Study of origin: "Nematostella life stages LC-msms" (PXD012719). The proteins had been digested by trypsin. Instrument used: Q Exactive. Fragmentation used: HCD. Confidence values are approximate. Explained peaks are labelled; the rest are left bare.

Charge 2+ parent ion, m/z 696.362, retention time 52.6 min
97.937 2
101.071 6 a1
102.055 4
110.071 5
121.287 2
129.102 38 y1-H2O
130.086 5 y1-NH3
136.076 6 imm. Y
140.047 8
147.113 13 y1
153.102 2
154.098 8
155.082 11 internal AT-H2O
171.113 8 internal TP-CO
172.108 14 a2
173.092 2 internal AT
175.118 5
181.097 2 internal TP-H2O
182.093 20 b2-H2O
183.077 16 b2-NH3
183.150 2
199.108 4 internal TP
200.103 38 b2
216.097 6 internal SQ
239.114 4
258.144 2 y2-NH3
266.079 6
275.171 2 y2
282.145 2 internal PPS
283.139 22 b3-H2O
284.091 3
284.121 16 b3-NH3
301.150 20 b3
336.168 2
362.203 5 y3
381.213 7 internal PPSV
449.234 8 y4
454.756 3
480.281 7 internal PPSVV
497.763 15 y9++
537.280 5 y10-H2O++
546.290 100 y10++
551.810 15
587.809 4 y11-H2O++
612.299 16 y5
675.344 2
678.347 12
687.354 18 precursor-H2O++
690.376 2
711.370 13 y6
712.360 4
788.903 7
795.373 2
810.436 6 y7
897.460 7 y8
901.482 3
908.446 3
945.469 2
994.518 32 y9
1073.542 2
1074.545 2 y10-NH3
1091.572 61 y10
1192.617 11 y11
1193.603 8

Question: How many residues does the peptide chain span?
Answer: It contains 13 residues.

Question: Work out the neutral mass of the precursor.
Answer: 1390.709 Da = 2 × (m/z − 1.00728).

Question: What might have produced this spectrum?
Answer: QATPPSVVYSSQK - 99%

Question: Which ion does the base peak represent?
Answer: The peak at m/z 546.290 belongs to y10++, i.e. the last 10 residues (PPSVVYSSQK), charge 2+.